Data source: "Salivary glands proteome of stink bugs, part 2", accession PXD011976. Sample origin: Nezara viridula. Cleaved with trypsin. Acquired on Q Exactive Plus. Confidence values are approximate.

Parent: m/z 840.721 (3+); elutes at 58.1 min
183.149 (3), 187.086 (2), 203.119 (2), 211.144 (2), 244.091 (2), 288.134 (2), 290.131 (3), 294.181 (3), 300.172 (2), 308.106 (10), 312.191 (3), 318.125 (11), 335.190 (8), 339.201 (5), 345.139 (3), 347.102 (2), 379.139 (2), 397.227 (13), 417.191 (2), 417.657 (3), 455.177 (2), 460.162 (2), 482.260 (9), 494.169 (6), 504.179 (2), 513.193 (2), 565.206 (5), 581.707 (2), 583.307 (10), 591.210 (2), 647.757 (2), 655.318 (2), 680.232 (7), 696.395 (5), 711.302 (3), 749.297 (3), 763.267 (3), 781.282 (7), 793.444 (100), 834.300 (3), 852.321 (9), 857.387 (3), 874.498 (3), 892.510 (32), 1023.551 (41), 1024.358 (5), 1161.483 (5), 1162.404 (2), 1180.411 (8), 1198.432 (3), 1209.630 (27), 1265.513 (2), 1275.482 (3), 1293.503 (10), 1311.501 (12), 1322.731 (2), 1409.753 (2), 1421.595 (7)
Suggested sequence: FC(cam)ADADTAGDSSLWMVPLTFSTK (very strong, 99%)
Modified residues: carbamidomethylation on C2
Elemental formula: C111H166N26O37S2
Backbone bonds with an ion: 18 of 22
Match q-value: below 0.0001
Neutral mass: 2519.141 Da
Annotation:
335.190	y3
482.260	y4
583.307	y5
696.395	y6
793.444	y7
397.227	y7^2
892.510	y8
1023.551	y9
1209.630	y10
1322.731	y11
1409.753	y12
308.106	b2
379.139	b3
494.169	b4
565.206	b5
680.232	b6
781.282	b7
852.321	b8
1024.358	b10
1198.432	b12
1311.501	b13
874.498	y8-H2O
763.267	b7-H2O
834.300	b8-H2O
1180.411	b12-H2O
1293.503	b13-H2O
183.149	internal PL-CO
211.144	internal PL
244.091	internal AGD
290.131	internal WM-CO
294.181	internal PLT-H2O
300.172	internal LW
312.191	internal PLT
318.125	internal WM
345.139	internal DTAG
347.102	internal C(cam)AD
417.191	internal WMV